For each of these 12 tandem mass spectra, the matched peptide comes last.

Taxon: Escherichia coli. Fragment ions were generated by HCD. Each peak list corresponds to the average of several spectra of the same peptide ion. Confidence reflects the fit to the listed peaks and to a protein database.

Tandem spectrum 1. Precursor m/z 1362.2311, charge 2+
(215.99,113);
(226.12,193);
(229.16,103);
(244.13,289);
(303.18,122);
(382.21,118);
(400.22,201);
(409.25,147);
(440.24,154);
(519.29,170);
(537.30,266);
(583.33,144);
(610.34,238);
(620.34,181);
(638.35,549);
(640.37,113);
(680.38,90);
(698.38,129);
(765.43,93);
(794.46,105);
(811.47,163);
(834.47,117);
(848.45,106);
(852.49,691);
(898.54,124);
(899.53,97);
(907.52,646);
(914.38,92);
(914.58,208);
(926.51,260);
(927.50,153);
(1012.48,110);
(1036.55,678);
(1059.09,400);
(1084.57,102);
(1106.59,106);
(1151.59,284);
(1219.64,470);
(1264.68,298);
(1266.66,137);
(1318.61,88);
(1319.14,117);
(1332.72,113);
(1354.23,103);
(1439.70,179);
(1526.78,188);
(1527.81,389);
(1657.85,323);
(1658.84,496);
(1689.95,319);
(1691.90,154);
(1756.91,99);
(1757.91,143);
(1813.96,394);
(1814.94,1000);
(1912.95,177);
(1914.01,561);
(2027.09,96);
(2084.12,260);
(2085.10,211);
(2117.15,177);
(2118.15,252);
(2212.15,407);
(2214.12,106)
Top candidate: LASQIGAGLVGVMYVLDEPSIGLHQR
Confidence in the match: 99%
Competing matches: -
Calculated monoisotopic mass: 2722.4476 Da; Backbone bonds with an ion: 15 of 25; Protein: UvrABC system protein A (uvrA, P0A698); Location: 497-522
Fragment ions: 303.18 = y2 | 382.21 = b4-H2O | 400.22 = b4 | 440.24 = y3 | 610.34 = y5 | 680.38 = b8-H2O | 698.38 = b8 | 794.46 = b9-NH3 | 811.47 = b9 | 907.52 = y8 | 1036.55 = y9 | 1151.59 = y10 | 1264.68 = y11 | 1266.66 = b25-NH3 2+ | 1526.78 = y13 | 1657.85 = y14 | 1658.84 = y14 13C | 1756.91 = y15 | 1757.91 = y15 13C | 1813.96 = y16 | 1912.95 = y17 | 1914.01 = b19

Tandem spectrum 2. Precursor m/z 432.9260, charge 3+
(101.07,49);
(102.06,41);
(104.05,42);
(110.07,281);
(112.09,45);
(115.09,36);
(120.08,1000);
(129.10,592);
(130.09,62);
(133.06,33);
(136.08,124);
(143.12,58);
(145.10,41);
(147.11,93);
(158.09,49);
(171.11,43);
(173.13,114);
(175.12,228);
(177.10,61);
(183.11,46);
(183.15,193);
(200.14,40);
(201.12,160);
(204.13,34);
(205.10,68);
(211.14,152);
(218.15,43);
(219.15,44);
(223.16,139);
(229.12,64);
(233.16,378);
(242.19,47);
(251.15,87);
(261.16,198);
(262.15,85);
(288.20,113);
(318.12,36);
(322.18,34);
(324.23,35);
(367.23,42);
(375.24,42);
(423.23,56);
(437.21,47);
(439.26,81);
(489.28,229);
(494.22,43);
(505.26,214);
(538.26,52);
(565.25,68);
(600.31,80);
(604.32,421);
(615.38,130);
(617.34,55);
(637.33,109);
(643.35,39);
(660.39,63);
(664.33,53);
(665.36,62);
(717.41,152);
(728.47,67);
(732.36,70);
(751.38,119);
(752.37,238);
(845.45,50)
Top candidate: LKPLIDQGGLSR
Confidence in the match: 90%
Competing matches: -
Calculated monoisotopic mass: 1295.7561 Da; Backbone bonds with an ion: 8 of 11; Protein: USG-1 protein (usg, P08390); Location: 141-152
Fragment ions: 101.07 = Q immonium | 112.09 = R-NH3 immonium | 158.09 = y1-NH3 | 175.12 = y1 | 218.15 = b4-NH3 2+ | 242.19 = b2 | 262.15 = y2 | 375.24 = y3 | 423.23 = y8 2+ | 489.28 = y5 | 600.31 = y6-NH3 | 617.34 = y6 | 732.36 = y7 | 845.45 = y8

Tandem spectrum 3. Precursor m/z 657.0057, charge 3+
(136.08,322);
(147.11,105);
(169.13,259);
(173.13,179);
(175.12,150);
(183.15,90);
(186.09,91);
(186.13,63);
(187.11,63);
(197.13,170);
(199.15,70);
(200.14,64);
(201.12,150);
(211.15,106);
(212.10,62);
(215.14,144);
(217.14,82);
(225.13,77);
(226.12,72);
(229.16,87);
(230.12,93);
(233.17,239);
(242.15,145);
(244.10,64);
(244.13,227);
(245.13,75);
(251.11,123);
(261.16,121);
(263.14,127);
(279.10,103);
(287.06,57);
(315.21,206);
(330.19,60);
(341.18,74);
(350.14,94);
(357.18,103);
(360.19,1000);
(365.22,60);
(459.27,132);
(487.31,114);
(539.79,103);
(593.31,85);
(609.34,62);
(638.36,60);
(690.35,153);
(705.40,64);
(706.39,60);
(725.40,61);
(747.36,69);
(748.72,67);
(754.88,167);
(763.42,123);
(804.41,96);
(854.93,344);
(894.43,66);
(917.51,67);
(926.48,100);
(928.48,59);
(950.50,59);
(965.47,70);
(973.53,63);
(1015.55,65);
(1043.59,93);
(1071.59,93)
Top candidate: LFTVESVDLEFSN[Deamidated]GVRR
Confidence in the match: 99%
Competing matches: -
Calculated monoisotopic mass: 1967.9953 Da; Backbone bonds with an ion: 8 of 16; Protein: ADP compounds hydrolase NudE (nudE, P45799); Location: 21-37
Fragment ions: 175.12 = y1 | 233.17 = a2 | 261.16 = b2 | 350.14 = internal FSN[Deamidated] | 487.31 = y4 | 539.79 = y9 2+ | 690.35 = y12 2+ | 754.88 = y13 2+ | 804.41 = y14 2+ | 854.93 = y15 2+ | 928.48 = y16 2+

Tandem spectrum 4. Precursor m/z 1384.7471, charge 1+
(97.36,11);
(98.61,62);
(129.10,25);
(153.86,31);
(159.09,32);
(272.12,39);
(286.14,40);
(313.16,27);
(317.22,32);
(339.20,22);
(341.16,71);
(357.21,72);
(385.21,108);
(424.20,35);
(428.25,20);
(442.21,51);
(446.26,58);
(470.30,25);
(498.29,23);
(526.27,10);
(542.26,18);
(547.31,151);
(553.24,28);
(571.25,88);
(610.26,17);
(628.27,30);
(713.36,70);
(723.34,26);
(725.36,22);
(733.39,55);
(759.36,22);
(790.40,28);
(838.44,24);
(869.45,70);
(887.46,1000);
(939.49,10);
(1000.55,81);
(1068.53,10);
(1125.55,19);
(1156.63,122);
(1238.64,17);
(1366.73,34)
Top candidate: LDGVIPGWTEGLK
Confidence in the match: 99%
Competing matches: -
Calculated monoisotopic mass: 1383.7398 Da; Backbone bonds with an ion: 11 of 12; Protein: FKBP-type peptidyl-prolyl cis-trans isomerase FkpA (fkpA, P45523); Location: 195-207
Fragment ions: 129.10 = y1-H2O | 159.09 = W immonium | 272.12 = internal DGV | 286.14 = b3 | 317.22 = y3 | 341.16 = internal PGW | 357.21 = a4 | 385.21 = b4 | 428.25 = y4-H2O | 442.21 = internal PGWT | 446.26 = y4 | 470.30 = a5 | 498.29 = b5 | 547.31 = y5 | 571.25 = internal PGWTE | 628.27 = internal PGWTEG | 733.39 = y6 | 790.40 = y7 | 838.44 = b8 | 869.45 = y8-H2O | 887.46 = y8 | 939.49 = b9 | 1000.55 = y9 | 1068.53 = b10 | 1125.55 = b11 | 1156.63 = y11 | 1238.64 = b12 | 1366.73 = precursor-H2O

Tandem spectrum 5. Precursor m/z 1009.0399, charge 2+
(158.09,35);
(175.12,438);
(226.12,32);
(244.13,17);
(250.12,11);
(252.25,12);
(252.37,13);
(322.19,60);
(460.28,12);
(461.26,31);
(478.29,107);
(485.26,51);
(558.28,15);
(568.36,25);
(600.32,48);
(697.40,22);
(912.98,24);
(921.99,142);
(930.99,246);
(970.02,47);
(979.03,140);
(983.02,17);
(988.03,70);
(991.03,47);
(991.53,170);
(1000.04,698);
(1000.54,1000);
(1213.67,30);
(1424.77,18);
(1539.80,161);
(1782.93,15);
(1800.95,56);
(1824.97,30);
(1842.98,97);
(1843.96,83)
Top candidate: LANLREQGIAFPNDFRR
Confidence in the match: 90%
Competing matches: -
Calculated monoisotopic mass: 2016.0653 Da; Backbone bonds with an ion: 6 of 16; Protein: Lysine--tRNA ligase (lysS, P0A8N3); Location: 26-42
Fragment ions: 158.09 = y1-NH3 | 175.12 = y1 | 460.28 = y3-H2O | 461.26 = y3-NH3 | 478.29 = y3 | 568.36 = b5 | 697.40 = b6 | 912.98 = b16-H2O 2+ | 921.99 = b16 2+ | 1000.04 = precursor-H2O 2+ | 1000.54 = precursor-NH3 2+ | 1213.67 = b11 | 1424.77 = b13 | 1539.80 = b14 | 1824.97 = b16-H2O | 1842.98 = b16 | 1843.96 = b16 13C

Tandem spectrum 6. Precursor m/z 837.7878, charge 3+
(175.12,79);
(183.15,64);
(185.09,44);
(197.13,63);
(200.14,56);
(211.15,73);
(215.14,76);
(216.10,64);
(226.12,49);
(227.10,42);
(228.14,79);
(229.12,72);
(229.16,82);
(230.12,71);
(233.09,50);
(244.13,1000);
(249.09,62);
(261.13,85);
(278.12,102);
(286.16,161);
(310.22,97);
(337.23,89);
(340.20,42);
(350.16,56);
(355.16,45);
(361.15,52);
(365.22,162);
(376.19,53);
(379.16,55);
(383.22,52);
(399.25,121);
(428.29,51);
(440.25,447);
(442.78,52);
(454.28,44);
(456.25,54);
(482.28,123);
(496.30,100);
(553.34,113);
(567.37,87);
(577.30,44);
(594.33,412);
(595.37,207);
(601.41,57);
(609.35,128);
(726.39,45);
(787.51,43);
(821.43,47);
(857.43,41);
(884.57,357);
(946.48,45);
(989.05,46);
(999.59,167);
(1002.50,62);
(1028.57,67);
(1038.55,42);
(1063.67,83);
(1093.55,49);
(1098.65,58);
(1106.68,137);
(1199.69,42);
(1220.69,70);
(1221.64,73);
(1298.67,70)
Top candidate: LDLNPGGKVTGEMTVDPSVVTLLR
Confidence in the match: 90%
Competing matches: -
Calculated monoisotopic mass: 2510.3414 Da; Backbone bonds with an ion: 9 of 23; Protein: Lipophilic envelope-spanning tunnel protein B (letB, P76272); Location: 313-336
Fragment ions: 175.12 = y1 | 229.12 = b2 | 442.78 = y8 2+ | 456.25 = b4 | 601.41 = y5 | 787.51 = y7 | 884.57 = y8 | 999.59 = y9 | 1028.57 = y20 2+ | 1098.65 = y10 | 1199.69 = y11

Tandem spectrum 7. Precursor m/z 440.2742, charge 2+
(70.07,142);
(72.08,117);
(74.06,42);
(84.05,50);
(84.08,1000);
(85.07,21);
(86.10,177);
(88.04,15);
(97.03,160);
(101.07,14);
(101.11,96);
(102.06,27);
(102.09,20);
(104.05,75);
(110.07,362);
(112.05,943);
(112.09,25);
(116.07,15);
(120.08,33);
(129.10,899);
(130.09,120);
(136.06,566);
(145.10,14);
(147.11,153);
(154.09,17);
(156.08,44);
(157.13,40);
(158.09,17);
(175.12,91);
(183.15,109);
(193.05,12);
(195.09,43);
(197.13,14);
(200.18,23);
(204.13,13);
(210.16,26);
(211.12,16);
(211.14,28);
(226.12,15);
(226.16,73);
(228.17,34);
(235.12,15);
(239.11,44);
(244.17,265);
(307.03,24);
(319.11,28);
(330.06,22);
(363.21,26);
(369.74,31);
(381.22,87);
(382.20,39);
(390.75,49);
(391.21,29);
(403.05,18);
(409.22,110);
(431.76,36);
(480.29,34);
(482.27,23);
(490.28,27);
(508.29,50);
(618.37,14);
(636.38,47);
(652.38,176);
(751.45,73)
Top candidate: KVGLTHPK
Confidence in the match: 99%
Competing matches: -
Calculated monoisotopic mass: 878.5338 Da; Backbone bonds with an ion: 6 of 7; Protein: 2-keto-4-pentenoate hydratase (mhpD, P77608); Location: 60-67
Fragment ions: 70.07 = P immonium | 72.08 = V immonium | 74.06 = T immonium | 84.08 = K-NH3 immonium | 86.10 = L/I immonium | 101.11 = a1 | 110.07 = H immonium | 129.10 = y1-H2O | 130.09 = y1-NH3 | 147.11 = y1 | 200.18 = a2 | 210.16 = b2-H2O | 211.14 = b2-NH3 | 226.16 = y2-H2O | 228.17 = b2 | 244.17 = y2 | 363.21 = y3-H2O | 381.22 = y3 | 409.22 = internal GLTH | 431.76 = precursor-NH3 2+ | 482.27 = y4 | 618.37 = b6-H2O | 636.38 = b6 | 652.38 = y6 | 751.45 = y7

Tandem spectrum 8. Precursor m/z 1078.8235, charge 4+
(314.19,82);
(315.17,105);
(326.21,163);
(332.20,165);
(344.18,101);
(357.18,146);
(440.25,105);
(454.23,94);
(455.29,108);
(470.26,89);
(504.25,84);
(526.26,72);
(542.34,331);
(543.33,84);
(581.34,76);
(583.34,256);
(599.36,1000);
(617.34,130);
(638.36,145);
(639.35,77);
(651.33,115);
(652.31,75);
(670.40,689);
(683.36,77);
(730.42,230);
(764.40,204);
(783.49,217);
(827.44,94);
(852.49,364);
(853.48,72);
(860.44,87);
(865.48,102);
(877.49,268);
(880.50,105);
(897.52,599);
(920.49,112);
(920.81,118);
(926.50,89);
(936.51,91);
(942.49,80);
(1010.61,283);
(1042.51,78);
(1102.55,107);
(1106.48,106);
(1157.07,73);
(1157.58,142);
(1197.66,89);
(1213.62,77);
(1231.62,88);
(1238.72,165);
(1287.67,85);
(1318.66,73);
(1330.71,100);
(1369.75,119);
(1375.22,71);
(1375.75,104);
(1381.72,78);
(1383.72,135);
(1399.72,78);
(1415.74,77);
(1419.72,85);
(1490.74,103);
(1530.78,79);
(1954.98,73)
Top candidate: LIDLQFFPDLQSELMQGITDRLNAALMDLINLAGPLQGK
Confidence in the match: 99%
Competing matches: -
Calculated monoisotopic mass: 4311.2647 Da; Backbone bonds with an ion: 18 of 38
Fragment ions: 314.19 = y3-H2O | 315.17 = y3-NH3 | 332.20 = y3 | 357.18 = internal DLQ | 454.23 = internal PDLQ | 455.29 = b4 | 470.26 = internal IDLQ | 504.25 = internal DLQF | 542.34 = y5 | 543.33 = y5 13C | 583.34 = b5 | 599.36 = y6 | 670.40 = y7 | 730.42 = b6 | 783.49 = y8 | 860.44 = b7-NH3 | 877.49 = b7 | 880.50 = y9-NH3 | 897.52 = y9 | 926.50 = y18 2+ | 1010.61 = y10 | 1197.66 = y23 2+ | 1238.72 = y12 | 1287.67 = b22 2+ | 1330.71 = b11 | 1369.75 = y13 | 1375.22 = y26-NH3 2+ | 1375.75 = y26-NH3 2+ 13C | 1399.72 = b12-H2O | 1415.74 = b25 2+

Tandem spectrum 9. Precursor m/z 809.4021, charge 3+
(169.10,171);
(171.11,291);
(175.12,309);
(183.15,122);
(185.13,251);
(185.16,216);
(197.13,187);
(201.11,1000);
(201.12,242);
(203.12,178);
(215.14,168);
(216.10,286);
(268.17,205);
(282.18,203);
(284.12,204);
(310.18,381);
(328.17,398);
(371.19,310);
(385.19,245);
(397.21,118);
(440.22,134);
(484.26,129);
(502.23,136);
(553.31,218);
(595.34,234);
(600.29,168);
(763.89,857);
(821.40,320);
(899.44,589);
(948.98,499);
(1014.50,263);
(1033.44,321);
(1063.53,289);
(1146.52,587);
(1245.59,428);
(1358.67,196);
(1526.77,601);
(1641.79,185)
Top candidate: LGMPMVGVDPALVLC[Carbamidomethyl]YRDEYK
Confidence in the match: 99%
Competing matches: -
Calculated monoisotopic mass: 2425.1844 Da; Backbone bonds with an ion: 11 of 20; Protein: D-2-hydroxyglutarate dehydrogenase (ydiJ, P77748); Location: 857-877
Fragment ions: 169.10 = internal PA | 171.11 = b2 | 185.13 = internal AL | 282.18 = internal PAL | 284.12 = internal DPA | 310.18 = y2 | 328.17 = internal PMV | 371.19 = internal VGVD | 385.19 = internal PMVG | 397.21 = internal DPAL | 484.26 = internal PMVGV | 763.89 = y12 2+ | 821.40 = y13 2+ | 899.44 = y15 2+ | 948.98 = y16 2+ | 1014.50 = y17 2+ | 1033.44 = y7 | 1146.52 = y8 | 1245.59 = y9 | 1358.67 = y10 | 1526.77 = y12 | 1641.79 = y13

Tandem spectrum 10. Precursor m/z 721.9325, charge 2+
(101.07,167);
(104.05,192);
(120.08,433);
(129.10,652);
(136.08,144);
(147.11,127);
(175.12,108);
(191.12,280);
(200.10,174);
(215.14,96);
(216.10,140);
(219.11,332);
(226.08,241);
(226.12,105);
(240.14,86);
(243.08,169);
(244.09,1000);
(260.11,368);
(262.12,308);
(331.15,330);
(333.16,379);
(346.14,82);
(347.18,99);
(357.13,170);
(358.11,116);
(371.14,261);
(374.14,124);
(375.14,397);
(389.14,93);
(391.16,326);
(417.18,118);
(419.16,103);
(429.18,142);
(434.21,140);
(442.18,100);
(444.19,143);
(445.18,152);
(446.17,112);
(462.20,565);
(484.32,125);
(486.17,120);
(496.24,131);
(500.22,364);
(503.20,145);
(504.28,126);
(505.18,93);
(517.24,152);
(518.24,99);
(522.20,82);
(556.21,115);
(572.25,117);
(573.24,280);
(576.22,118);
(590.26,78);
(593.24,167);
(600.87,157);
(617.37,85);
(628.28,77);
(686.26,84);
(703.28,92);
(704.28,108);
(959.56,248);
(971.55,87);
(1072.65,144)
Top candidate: LEKLTQLISAAQK
Confidence in the match: 90%
Competing matches: -
Calculated monoisotopic mass: 1441.8504 Da; Backbone bonds with an ion: 6 of 12; Protein: ATP-dependent 6-phosphofructokinase isozyme 2 (pfkB, P06999); Location: 146-158
Fragment ions: 101.07 = Q immonium | 129.10 = y1-H2O | 147.11 = y1 | 215.14 = a2 | 484.32 = b4 | 504.28 = y5 | 600.87 = y11 2+ | 617.37 = y6 | 959.56 = y9 | 1072.65 = y10

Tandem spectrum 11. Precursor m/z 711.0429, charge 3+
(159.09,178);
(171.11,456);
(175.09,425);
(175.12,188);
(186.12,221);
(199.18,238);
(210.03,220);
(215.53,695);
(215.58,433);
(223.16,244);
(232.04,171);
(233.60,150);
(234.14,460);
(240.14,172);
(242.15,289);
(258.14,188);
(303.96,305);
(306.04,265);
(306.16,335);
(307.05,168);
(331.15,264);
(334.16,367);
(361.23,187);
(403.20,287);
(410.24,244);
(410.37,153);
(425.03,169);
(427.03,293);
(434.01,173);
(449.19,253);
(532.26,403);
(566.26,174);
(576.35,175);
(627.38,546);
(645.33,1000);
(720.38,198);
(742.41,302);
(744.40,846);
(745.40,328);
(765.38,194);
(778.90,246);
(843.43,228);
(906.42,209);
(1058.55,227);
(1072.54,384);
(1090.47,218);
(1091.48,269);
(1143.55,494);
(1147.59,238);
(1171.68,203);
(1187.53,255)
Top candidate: LGAFSVVEGKADNVVLENGGR
Confidence in the match: 99%
Competing matches: -
Calculated monoisotopic mass: 2130.1069 Da; Backbone bonds with an ion: 10 of 20; Protein: Antigen 43 (flu, P39180); Location: 328-348
Fragment ions: 171.11 = b2 | 175.12 = y1 | 242.15 = b3 | 403.20 = y4 | 532.26 = y5 | 645.33 = y6 | 720.38 = y14-H2O 2+ | 744.40 = y7 | 745.40 = y7 13C | 778.90 = y15 2+ | 1072.54 = y10 | 1143.55 = y11

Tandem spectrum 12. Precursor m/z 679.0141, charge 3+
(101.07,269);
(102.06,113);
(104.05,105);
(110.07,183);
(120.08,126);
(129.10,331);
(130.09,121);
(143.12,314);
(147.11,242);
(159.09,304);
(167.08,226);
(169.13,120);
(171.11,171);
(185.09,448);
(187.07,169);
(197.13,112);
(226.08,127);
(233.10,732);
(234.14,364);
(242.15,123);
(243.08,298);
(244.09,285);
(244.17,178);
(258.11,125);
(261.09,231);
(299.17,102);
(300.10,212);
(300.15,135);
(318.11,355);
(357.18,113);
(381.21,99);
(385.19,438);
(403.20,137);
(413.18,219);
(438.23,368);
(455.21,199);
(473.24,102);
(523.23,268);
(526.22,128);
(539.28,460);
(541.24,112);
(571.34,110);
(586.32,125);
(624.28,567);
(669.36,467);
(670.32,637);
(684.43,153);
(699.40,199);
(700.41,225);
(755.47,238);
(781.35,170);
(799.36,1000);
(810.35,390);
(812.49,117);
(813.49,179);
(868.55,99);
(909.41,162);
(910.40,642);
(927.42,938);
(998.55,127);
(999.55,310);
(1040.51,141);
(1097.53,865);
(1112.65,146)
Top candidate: KLETVIAIDNQWTSTC[Carbamidomethyl]R
Confidence in the match: 90%
Competing matches: -
Calculated monoisotopic mass: 2034.0204 Da; Backbone bonds with an ion: 7 of 16; Protein: Trimethylamine-N-oxide reductase 1 (torA, P33225); Location: 503-519
Fragment ions: 101.07 = Q immonium | 102.06 = E immonium | 159.09 = W immonium | 523.23 = y4 | 571.34 = b5 | 624.28 = y5 | 684.43 = b6 | 755.47 = b7 | 810.35 = y6 | 868.55 = b8